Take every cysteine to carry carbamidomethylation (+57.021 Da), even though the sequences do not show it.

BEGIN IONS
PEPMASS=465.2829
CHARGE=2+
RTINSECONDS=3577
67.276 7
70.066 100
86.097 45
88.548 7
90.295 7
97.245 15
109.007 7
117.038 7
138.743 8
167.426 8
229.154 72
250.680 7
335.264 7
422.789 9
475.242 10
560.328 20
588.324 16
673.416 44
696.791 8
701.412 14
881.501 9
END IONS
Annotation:
ion	m/z
y2+ +PL	229.154
b4+	475.242
b5+ +L	588.324
b6+ +L	701.412
a5+	560.328
a6+	673.416
P immonium	70.066
L/I immonium	86.097
Putative peptide: RNGFLLPL
Probability: 0.65
Neutral mass: 928.551 Da

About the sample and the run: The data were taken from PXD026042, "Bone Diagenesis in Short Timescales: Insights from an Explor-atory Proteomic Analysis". The sample was prepared from Rattus rattus. Enzymatic digestion was performed using trypsin. Instrument of acquisition: Q Exactive HF.